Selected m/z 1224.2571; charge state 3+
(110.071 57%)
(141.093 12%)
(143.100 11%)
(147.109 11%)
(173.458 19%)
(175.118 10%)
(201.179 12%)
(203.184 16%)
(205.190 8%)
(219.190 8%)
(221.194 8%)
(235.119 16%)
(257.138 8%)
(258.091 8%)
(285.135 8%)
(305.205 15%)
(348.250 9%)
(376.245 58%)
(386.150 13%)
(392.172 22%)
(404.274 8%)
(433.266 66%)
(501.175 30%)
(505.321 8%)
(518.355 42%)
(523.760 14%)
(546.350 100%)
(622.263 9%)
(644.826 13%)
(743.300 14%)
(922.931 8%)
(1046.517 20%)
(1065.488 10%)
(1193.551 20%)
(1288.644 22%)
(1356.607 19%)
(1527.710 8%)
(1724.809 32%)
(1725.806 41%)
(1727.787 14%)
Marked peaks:
- y1, 175.118
- y3, 392.172
- y5, 622.263
- y9, 1065.488
- y11, 1193.551
- y12, 1356.607
- y16, 1724.809
- b1, 376.245
- b2, 433.266
- b3, 546.350
- b7, 1046.517
- b9, 1288.644
- y17-17^2+, 922.931
- a1, 348.250
- a3, 518.355
- HP internal, 235.119
- FH-28 internal, 257.138
- PC[Carbamidomethyl] internal, 258.091
- FH internal, 285.135
- PC[Carbamidomethyl]Q internal, 386.150
- PC[Carbamidomethyl]QD internal, 501.175
- PC[Carbamidomethyl]QDLE internal, 743.300
- immonium H, 110.071
- y16 iso1, 1725.806
Best candidate: [iTRAQ8plex]-AGLPC[Carbamidomethyl]QDLEFVQFHPTGIYGAGC[Carbamidomethyl]LITEGC[Carbamidomethyl]R (0.90)
Chemical formula: C154[13C]7H248N43[15N]O48S3
Precursor error: -5.2 ppm
Backbone bonds with an ion: 12 of 29
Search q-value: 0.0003

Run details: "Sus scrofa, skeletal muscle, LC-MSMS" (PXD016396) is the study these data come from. Source organism: Sus scrofa domesticus. Experimental condition: run type: fraction series; strain: Duroc x Landrace x Large White crossbred; material: longissimus dorsi skeletal muscle; multiplexed diets: control (1.31% lysine), lysine deficiency (0.83% lysine), lysine rescue, pooled reference; fraction: 8. Digestion was done with trypsin. Instrument: Orbitrap Fusion; fragmentation: HCD.